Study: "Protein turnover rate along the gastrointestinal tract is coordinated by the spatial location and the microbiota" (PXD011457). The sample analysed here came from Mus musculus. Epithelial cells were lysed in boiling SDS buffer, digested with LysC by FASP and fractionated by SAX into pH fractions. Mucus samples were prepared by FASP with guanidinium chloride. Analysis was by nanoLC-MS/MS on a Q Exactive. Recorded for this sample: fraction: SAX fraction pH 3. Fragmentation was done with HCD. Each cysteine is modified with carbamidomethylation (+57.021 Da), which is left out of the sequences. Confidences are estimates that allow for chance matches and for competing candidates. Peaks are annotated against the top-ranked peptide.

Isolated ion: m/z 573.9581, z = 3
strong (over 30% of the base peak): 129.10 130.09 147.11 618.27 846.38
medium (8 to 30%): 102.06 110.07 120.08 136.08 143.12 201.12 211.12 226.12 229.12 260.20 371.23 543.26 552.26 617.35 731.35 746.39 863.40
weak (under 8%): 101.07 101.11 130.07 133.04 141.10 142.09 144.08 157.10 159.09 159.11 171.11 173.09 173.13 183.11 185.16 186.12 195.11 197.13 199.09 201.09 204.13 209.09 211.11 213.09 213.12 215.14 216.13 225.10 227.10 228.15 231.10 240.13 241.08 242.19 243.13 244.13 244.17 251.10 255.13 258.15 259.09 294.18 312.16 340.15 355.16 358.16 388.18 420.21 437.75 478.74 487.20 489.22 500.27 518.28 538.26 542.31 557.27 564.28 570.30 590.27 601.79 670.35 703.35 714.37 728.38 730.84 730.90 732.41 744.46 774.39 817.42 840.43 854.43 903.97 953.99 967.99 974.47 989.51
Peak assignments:
mz,ion
147.11,y1+
260.20,y2+
518.28,y4+
617.35,y5+
746.39,y6+
437.75,y7++
989.51,y8+
228.15,b2+
388.18,b3+
489.22,b4+
618.27,b5+
731.35,b6+
846.38,b7+
974.47,b8+
552.26,b9++
601.79,b10++
730.84,b12++
129.10,y1-H2O+
130.09,y1-NH3+
242.19,y2-H2O+
371.23,y3-H2O+
500.27,y4-H2O+
728.38,y6-H2O+
211.12,b2-NH3+
478.74,b8-H2O++
543.26,b9-H2O++
590.27,a5+
703.35,a6+
340.15,internal ELD-H2O
358.16,internal ELD
487.20,internal EVEE
101.11,immonium K
102.06,immonium E
133.04,immonium C(cam)
First choice: ARCTELDKEVEELK (0.99)
Mods: only the fixed ones
Backbone bonds with an ion: 11 of 13
Protein's organism: Mus musculus
Residues the ladder does not order: A1-R2